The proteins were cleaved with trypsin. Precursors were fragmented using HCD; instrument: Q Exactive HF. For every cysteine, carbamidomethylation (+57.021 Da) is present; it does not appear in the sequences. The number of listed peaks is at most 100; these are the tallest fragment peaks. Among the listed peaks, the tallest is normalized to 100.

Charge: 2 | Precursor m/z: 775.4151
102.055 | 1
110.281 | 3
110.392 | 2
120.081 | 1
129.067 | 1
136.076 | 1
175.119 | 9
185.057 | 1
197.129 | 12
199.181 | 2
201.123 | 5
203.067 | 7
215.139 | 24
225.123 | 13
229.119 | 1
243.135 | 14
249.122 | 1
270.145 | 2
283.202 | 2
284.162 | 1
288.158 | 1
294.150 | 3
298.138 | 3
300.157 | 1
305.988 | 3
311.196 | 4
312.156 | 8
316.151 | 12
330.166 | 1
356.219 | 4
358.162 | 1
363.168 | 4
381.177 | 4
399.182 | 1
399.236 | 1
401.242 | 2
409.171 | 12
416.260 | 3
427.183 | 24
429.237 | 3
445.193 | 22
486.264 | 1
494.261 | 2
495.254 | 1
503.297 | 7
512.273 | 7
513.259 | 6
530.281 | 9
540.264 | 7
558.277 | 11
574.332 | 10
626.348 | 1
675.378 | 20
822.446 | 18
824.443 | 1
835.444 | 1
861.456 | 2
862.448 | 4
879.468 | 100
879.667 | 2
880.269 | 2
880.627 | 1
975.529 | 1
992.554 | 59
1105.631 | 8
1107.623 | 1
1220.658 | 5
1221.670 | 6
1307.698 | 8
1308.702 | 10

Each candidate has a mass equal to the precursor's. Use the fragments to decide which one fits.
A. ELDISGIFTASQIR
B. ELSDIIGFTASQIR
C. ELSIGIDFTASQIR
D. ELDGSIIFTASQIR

B: ELSDIIGFTASQIR. Count of matched b and y ions: 11 for A, 15 for B, 10 for C and 9 for D.

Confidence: very strong, 99%
Marked peaks:
102.055 → a1
120.081 → immonium F
175.119 → y1
185.057 → int(SD-H2O)
201.123 → int(LS)
203.067 → int(SD)
215.139 → a2
225.123 → b2-H2O
229.119 → int(DI)
243.135 → b2
249.122 → int(FT)
298.138 → int(LSD-H2O)
312.156 → b3-H2O
316.151 → int(LSD)
330.166 → b3
399.236 → y3-NH3
416.260 → y3
427.183 → b4-H2O
429.237 → int(LSDI)
445.193 → b4
486.264 → y4-NH3
503.297 → y4
530.281 → a5
540.264 → b5-H2O
558.277 → b5
574.332 → y5
675.378 → y6
822.446 → y7
861.456 → y8-H2O
862.448 → y8-NH3
879.468 → y8
975.529 → y9-NH3
992.554 → y9
1105.631 → y10
1220.658 → y11
1221.670 → y11 isotope
1307.698 → y12
1308.702 → y12 isotope